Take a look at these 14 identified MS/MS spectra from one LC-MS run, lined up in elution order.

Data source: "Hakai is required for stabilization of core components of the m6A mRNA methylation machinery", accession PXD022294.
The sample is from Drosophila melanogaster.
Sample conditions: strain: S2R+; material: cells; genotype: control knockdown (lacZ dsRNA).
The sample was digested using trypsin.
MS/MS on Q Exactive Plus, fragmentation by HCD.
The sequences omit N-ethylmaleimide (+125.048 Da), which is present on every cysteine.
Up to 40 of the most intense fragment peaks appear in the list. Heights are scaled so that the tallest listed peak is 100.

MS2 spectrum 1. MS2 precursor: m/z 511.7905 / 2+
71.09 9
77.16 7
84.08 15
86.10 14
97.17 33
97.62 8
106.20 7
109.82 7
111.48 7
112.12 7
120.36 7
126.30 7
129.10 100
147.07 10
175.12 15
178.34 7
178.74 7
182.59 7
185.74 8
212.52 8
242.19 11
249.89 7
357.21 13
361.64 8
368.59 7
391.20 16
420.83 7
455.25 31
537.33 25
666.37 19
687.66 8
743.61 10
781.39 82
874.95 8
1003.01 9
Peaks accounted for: 84.08 (imm. K-NH3), 86.10 (imm. L/I), 175.12 (y1), 242.19 (b2), 357.21 (b3), 391.20 (y6^2+), 455.25 (y7^2+), 537.33 (y4), 666.37 (y5), 781.39 (y6)
Putative IDs:
1) LKDEPHKR, 0.98

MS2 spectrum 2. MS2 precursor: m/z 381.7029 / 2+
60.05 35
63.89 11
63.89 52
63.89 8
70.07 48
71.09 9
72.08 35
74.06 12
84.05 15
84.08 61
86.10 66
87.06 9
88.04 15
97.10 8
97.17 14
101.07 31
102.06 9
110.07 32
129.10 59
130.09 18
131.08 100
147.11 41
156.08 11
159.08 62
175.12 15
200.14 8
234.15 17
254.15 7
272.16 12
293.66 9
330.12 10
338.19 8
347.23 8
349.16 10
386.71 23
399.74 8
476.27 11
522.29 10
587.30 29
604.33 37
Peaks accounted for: 60.05 (a1), 84.05 (imm. E-H2O), 84.08 (imm. K-NH3), 86.10 (imm. L/I), 101.07 (imm. Q), 102.06 (imm. E), 129.10 (y1-H2O), 130.09 (y1-NH3), 131.08 (a2), 147.11 (y1), 159.08 (b2), 234.15 (y2), 293.66 (y5-H2O^2+), 338.19 (y6^2+), 347.23 (y3), 476.27 (y4), 587.30 (y5-NH3), 604.33 (y5)
Putative IDs:
1) SAQELSK, 0.99

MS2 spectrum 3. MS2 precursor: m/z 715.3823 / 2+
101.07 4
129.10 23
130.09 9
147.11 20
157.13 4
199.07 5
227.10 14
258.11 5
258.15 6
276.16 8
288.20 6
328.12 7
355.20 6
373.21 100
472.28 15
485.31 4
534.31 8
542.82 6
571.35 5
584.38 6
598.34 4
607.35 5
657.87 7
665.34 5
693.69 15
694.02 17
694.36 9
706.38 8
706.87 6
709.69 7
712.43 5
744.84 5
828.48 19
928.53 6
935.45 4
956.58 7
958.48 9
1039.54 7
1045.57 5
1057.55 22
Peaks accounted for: 101.07 (imm. Q), 129.10 (y1-H2O), 130.09 (y1-NH3), 147.11 (y1), 199.07 (b2-H2O), 227.10 (int. PE), 258.11 (int. EQ), 258.15 (y2-H2O), 276.16 (y2), 328.12 (b3-H2O), 355.20 (y3-H2O), 373.21 (y3), 472.28 (y4), 534.31 (y10-NH3^2+), 542.82 (y10^2+), 571.35 (y5), 598.34 (y11-H2O^2+), 607.35 (y11^2+), 657.87 (y12^2+), 706.38 (parent-H2O^2+), 706.87 (parent-NH3^2+), 828.48 (y8), 956.58 (y9), 958.48 (b9), 1039.54 (b10-H2O), 1057.55 (b10)
Putative IDs:
1) DTEQKGSLVVPEK, 0.99

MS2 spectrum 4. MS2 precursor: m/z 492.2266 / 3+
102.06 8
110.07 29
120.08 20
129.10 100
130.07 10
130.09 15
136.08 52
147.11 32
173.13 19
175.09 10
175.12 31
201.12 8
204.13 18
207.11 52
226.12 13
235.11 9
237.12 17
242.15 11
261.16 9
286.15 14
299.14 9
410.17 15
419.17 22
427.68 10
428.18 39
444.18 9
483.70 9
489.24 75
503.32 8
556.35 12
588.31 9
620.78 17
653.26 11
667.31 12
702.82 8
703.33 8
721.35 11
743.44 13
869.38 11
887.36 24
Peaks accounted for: 120.08 (imm. F), 129.10 (y1-H2O), 130.09 (y1-NH3), 136.08 (imm. Y), 147.11 (y1), 204.13 (y2), 207.11 (a2), 235.11 (b2), 444.18 (b7^2+), 489.24 (y5), 588.31 (y6), 620.78 (y11^2+), 703.33 (y7), 887.36 (b7)
Putative IDs:
1) AYKFDM(ox)DVGNNGK, 0.99

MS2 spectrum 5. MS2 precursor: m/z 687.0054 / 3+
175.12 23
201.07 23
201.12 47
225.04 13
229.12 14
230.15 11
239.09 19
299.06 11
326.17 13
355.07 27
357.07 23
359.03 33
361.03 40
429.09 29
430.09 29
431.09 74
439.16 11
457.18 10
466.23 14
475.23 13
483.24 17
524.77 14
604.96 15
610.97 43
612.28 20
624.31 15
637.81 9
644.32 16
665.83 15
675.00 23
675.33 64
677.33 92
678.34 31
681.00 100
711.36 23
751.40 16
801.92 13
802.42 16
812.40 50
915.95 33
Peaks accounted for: 175.12 (y1), 201.12 (a2), 229.12 (b2), 230.15 (int. TK), 326.17 (int. PVE), 439.16 (b3-H2O), 457.18 (b3), 466.23 (y8-H2O^2+), 475.23 (y8^2+), 483.24 (y4), 524.77 (y9^2+), 610.97 (y15^3+), 612.28 (y5), 624.31 (b10^2+), 665.83 (b11-H2O^2+), 678.34 (y12-H2O^2+), 681.00 (parent-H2O^3+), 711.36 (y6), 751.40 (y13^2+), 801.92 (y14^2+), 802.42 (y14^2+ M+1), 812.40 (y7), 915.95 (y15^2+)
Putative IDs:
1) EVCTKPVEVHTVEGNHR, 0.99

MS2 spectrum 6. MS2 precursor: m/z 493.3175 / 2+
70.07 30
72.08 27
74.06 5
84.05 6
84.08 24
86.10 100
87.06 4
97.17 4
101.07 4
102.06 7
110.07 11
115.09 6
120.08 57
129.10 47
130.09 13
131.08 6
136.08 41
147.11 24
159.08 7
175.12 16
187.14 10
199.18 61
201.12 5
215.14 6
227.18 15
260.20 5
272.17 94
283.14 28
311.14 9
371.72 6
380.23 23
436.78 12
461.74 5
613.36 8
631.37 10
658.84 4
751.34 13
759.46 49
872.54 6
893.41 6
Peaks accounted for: 84.05 (imm. E-H2O), 84.08 (imm. K-NH3), 86.10 (imm. L/I), 102.06 (imm. E), 129.10 (y1-H2O), 130.09 (y1-NH3), 147.11 (y1), 199.18 (a2), 227.18 (b2), 260.20 (y2), 371.72 (y6-NH3^2+), 380.23 (y6^2+), 436.78 (y7^2+), 613.36 (b5), 631.37 (y5), 759.46 (y6), 872.54 (y7)
Putative IDs:
1) LIKEELLK, 0.99

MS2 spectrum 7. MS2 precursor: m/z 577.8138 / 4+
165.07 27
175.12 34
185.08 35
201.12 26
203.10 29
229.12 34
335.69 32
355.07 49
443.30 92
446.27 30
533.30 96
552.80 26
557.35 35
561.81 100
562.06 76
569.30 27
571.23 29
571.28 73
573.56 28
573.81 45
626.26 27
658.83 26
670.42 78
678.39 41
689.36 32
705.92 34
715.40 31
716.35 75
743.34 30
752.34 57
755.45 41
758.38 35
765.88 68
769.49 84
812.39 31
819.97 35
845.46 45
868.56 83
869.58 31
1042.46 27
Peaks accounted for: 443.30 (y4), 557.35 (y5), 561.81 (parent-CH4SO^4+), 562.06 (parent-CH4SO^4+ M+1), 571.23 (b5), 573.56 (parent-NH3^4+), 573.81 (parent-NH3^4+ M+1), 670.42 (y6), 678.39 (y19^3+), 705.92 (y13^2+), 755.45 (y14^2+), 769.49 (y7), 819.97 (y15^2+), 868.56 (y8)
Putative IDs:
1) M(ox)QTGHVEVEADKVVVLNPAKK, 0.99

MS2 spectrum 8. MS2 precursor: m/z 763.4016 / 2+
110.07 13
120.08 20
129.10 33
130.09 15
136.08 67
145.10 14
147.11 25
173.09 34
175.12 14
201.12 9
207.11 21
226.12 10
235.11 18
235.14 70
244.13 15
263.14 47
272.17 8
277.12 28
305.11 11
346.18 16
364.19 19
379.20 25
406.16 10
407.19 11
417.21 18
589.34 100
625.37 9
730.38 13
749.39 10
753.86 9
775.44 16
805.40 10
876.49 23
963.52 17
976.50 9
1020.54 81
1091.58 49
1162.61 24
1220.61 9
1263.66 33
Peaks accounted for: 129.10 (y1-H2O), 130.09 (y1-NH3), 136.08 (imm. Y), 145.10 (int. TA-CO), 147.11 (y1), 173.09 (int. TA), 201.12 (int. VT), 226.12 (int. TAA-H2O), 235.14 (a2), 244.13 (int. TAA), 263.14 (b2), 346.18 (b3-H2O), 364.19 (b3), 379.20 (y3), 417.21 (b4-H2O), 589.34 (y5), 775.44 (y7), 876.49 (y8), 963.52 (y9), 1020.54 (y10), 1091.58 (y11), 1162.61 (y12), 1263.66 (y13)
Putative IDs:
1) YVTAAGSTSVPITMK, 0.99

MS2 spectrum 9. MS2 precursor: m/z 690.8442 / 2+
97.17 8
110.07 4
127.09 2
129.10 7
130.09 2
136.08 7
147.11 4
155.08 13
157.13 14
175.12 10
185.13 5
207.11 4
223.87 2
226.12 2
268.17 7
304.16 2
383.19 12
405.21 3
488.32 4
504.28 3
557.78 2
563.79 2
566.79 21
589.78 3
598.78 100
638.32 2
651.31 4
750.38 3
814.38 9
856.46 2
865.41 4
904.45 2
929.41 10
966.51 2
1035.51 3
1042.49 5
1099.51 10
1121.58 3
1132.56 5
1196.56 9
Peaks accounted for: 127.09 (int. PG-CO), 136.08 (imm. Y), 155.08 (int. PG), 157.13 (a2), 175.12 (y1), 185.13 (b2), 268.17 (int. IPG), 304.16 (y2), 383.19 (int. PGLD), 405.21 (y3), 504.28 (y4), 566.79 (y10-CH4SO^2+), 589.78 (y10-H2O^2+), 598.78 (y10^2+), 651.31 (y5), 750.38 (y6-CH4SO), 814.38 (y6), 865.41 (y7-CH4SO), 929.41 (y7), 1035.51 (y9-CH4SO), 1042.49 (y8), 1099.51 (y9), 1132.56 (y10-CH4SO), 1196.56 (y10)
Putative IDs:
1) AIPGLDYM(ox)VTER, 0.99

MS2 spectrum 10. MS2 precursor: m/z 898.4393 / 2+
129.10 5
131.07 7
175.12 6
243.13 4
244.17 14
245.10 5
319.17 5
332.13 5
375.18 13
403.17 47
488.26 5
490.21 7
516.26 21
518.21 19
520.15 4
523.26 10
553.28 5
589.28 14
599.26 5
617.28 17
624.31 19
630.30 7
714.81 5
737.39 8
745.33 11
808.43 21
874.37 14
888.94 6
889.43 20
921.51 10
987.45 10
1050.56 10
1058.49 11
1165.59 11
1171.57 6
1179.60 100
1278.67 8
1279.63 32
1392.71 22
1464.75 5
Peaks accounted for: 175.12 (y1), 332.13 (b3), 490.21 (a4), 518.21 (b4), 553.28 (b5-CH4SO), 589.28 (a5), 599.26 (b5-H2O), 617.28 (b5), 889.43 (parent-H2O^2+), 1179.60 (y11), 1278.67 (y12), 1464.75 (y13)
Putative IDs:
1) SPM(ox)WVPGSTSYAEVLR, 0.90

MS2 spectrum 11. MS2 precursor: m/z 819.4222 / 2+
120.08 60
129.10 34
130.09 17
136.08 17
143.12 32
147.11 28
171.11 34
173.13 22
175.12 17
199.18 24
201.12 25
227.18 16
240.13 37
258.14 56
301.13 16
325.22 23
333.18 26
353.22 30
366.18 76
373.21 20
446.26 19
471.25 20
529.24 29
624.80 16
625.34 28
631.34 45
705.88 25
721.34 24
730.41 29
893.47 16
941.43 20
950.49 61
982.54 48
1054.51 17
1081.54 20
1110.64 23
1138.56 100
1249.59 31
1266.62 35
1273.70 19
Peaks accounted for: 129.10 (y1-H2O), 130.09 (y1-NH3), 136.08 (imm. Y), 143.12 (a2), 147.11 (y1), 171.11 (b2), 173.13 (int. LS-CO), 201.12 (int. LS), 240.13 (b3-H2O), 258.14 (b3), 333.18 (y3), 353.22 (b4-H2O), 446.26 (y4), 624.80 (y12-H2O^2+), 631.34 (y6), 730.41 (y7), 893.47 (y8), 950.49 (y9), 1081.54 (y10), 1138.56 (y11), 1249.59 (y12-NH3), 1266.62 (y12)
Putative IDs:
1) GLSIQGMGYVGQLGEK isolated at M+1, 0.90

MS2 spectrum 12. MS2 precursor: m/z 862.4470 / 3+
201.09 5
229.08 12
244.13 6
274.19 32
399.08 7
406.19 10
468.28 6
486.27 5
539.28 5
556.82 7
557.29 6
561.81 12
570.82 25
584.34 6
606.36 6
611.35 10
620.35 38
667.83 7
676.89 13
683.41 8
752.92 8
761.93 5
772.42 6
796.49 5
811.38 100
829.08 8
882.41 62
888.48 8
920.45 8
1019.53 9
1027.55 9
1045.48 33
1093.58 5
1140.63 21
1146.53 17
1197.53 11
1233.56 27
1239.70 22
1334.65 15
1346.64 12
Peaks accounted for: 274.19 (y2), 406.19 (y6^2+), 468.28 (int. PGTLV), 486.27 (y4), 539.28 (b6-H2O), 557.29 (b6), 561.81 (b12-H2O^2+), 570.82 (b12^2+), 611.35 (b13-H2O^2+), 620.35 (b13^2+), 676.89 (b14^2+), 761.93 (b16-H2O^2+), 772.42 (b8), 811.38 (y6), 882.41 (y7), 1027.55 (b11), 1045.48 (y8), 1140.63 (b12), 1146.53 (y9), 1233.56 (y10), 1239.70 (b13), 1346.64 (y11)
Putative IDs:
1) VGGETIKSPGTLVISTYAPCPDVR, 0.99

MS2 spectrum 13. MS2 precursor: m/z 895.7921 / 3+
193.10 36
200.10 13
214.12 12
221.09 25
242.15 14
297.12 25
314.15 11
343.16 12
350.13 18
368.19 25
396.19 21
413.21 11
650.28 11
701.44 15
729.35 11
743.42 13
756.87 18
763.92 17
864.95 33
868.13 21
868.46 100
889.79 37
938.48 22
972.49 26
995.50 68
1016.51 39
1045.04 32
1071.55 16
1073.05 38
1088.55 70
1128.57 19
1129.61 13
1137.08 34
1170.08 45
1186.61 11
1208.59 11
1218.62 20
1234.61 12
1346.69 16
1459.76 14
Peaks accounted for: 200.10 (b2), 297.12 (b3-NH3), 314.15 (b3), 343.16 (int. NEV), 396.19 (b4-NH3), 413.21 (b4), 743.42 (y7), 889.79 (parent-H2O^3+), 972.49 (y9), 1016.51 (y18^2+), 1071.55 (y10), 1073.05 (y19^2+), 1128.57 (y20-NH3^2+), 1137.08 (y20^2+), 1186.61 (y21^2+), 1208.59 (b11-H2O), 1218.62 (y11), 1346.69 (y12), 1459.76 (y13)
Putative IDs:
1) QANVQLTENEVIQFVNDNASPAKR, 0.90

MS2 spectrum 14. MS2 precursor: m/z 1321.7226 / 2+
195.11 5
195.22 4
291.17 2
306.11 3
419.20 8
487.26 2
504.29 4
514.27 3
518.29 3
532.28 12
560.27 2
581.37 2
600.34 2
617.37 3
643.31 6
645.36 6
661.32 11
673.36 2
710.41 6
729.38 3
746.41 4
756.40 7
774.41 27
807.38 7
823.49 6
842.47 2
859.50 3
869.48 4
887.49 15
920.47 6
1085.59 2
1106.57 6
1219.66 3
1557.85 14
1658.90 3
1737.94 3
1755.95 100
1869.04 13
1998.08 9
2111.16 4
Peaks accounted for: 306.11 (int. TGM(ox)), 419.20 (b4), 504.29 (a5), 514.27 (b5-H2O), 518.29 (y4), 532.28 (b5), 581.37 (b6-CH4SO), 617.37 (a6), 645.36 (b6), 710.41 (b7-CH4SO), 746.41 (a7), 756.40 (b7-H2O), 774.41 (b7), 807.38 (y7), 823.49 (b8-CH4SO), 859.50 (a8), 869.48 (b8-H2O), 887.49 (b8), 920.47 (y8), 1085.59 (b10), 1106.57 (y10), 1219.66 (y11), 1557.85 (y14), 1658.90 (y15), 1737.94 (y16-H2O), 1755.95 (y16), 1869.04 (y17), 1998.08 (y18), 2111.16 (y19)
Putative IDs:
1) ITGM(ox)LLEIPTPQLLSVISSDETLR, 0.99